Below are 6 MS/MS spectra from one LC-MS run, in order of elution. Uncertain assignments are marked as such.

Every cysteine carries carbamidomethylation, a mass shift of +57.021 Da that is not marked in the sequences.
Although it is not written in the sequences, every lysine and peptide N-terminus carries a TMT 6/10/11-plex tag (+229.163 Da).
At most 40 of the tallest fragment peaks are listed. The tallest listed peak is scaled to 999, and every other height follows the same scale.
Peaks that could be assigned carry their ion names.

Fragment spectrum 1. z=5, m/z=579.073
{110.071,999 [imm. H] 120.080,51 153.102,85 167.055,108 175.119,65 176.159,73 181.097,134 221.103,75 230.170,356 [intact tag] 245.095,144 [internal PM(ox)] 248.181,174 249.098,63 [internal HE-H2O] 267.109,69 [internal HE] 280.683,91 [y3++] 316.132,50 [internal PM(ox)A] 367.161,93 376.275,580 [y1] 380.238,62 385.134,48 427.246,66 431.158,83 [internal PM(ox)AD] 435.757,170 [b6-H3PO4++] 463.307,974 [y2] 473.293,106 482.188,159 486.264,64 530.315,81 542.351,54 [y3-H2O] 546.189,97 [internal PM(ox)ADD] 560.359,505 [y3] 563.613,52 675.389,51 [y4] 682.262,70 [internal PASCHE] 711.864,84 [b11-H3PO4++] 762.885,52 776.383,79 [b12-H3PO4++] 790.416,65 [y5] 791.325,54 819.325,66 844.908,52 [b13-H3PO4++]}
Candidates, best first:
#1 RTASRS(ph)PASCHEHPM(ox)ADDPSK [0.70]
#2 RTAS(ph)RSPASCHEHPM(ox)ADDPSK [0.10]
#3 RT(ph)ASRSPASCHEHPM(ox)ADDPSK [0.05]
Protein match: Oxysterol-binding protein-related protein 10 (OSBPL10, Q9BXB5)

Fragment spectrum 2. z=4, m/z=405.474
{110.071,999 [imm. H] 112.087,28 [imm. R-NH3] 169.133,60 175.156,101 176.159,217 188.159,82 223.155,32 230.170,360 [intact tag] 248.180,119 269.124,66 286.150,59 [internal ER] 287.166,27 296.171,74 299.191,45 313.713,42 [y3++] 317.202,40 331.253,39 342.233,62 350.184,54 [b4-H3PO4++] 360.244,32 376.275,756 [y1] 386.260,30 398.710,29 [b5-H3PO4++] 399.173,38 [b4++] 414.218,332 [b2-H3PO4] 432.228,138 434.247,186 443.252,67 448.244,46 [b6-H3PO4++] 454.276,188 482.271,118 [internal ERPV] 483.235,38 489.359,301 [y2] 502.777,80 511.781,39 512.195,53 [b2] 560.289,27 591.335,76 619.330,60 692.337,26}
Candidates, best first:
#1 S(ph)DERPVHIK [0.99]
Modifications: phosphorylation on S1 | Bond coverage: 5 of 8 | Protein match: E3 ubiquitin-protein ligase TRIM33 (TRIM33, Q9UPN9)

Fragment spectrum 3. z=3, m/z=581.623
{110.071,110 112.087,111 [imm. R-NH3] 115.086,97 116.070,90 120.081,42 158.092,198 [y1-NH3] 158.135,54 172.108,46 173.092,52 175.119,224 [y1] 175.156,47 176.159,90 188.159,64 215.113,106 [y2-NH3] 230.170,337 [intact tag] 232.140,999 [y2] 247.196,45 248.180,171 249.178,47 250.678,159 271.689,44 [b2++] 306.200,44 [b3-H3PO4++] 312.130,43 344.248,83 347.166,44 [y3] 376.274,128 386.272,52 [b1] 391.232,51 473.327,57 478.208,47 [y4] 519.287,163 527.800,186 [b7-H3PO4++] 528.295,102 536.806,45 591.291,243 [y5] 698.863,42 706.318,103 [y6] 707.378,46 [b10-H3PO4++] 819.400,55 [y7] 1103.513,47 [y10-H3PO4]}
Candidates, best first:
#1 RRS(ph)NTLDIMDGR [0.90]
#2 RRSNT(ph)LDIMDGR [0.10]
Modifications: phosphorylation on S3 | Bond coverage: 9 of 11 | Protein match: Protein furry homolog-like (FRYL, O94915)

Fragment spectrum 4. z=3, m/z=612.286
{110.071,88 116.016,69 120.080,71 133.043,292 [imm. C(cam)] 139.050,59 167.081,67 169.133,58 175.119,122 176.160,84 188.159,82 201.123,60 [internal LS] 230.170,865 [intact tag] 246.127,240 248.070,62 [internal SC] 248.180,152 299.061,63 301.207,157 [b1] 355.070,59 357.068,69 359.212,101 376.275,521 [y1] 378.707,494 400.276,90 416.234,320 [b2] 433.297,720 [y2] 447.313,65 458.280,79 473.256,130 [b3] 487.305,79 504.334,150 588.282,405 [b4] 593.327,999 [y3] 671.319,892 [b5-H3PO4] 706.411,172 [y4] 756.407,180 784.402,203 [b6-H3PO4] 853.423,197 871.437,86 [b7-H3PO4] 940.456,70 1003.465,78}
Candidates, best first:
#1 ADGDT(ph)LSCICGK [0.80]
#2 ADGDTLS(ph)CICGK [0.15]
Protein match: Inositol 1,4,5-trisphosphate receptor-interacting protein (ITPRIP, Q8IWB1)

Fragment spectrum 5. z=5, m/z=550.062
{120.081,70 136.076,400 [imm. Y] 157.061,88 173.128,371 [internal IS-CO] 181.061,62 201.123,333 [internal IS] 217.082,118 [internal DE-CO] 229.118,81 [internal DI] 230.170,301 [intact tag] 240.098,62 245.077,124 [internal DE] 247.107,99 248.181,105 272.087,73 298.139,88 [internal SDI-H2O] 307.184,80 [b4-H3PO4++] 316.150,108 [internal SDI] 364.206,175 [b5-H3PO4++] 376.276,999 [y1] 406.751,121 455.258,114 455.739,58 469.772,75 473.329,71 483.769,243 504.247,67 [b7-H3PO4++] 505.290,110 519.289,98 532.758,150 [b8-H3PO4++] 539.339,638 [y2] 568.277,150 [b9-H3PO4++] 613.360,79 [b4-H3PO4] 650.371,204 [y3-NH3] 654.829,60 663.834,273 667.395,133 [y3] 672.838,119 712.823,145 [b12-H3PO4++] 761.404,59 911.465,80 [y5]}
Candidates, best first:
#1 RTGS(ph)NIS(ph)GASSDISLDEQYK [0.65]
#2 RT(ph)GSNIS(ph)GASSDISLDEQYK [0.30]
Protein match: Oxysterol-binding protein 1 (OSBP, P22059)

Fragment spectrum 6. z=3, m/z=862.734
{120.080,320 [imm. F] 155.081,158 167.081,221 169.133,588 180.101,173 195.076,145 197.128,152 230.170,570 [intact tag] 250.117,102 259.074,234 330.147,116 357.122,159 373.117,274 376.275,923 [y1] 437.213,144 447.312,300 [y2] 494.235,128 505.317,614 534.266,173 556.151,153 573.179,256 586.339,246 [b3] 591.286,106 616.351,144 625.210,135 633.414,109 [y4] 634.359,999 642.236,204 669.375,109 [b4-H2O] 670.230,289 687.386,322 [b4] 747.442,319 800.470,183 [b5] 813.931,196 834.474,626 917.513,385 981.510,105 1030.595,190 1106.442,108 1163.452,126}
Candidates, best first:
#1 NLETLPS(ph)FSS(ph)DEEDSVAK [0.35]
#2 NLETLPS(ph)FS(ph)SDEEDSVAK [0.35]
#3 NLETLPSFS(ph)S(ph)DEEDSVAK [0.15]
#4 something unlisted [0.15]
Protein match: Proline-rich protein 12 (PRR12, Q9ULL5)

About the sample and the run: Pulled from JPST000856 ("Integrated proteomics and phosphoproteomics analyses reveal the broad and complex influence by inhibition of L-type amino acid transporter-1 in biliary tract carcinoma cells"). Species sampled: Homo sapiens. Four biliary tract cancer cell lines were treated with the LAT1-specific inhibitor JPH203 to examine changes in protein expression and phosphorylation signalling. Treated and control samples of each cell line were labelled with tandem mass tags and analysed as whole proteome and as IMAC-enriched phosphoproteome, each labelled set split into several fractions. Digestion enzyme: trypsin. Instrument | Q Exactive.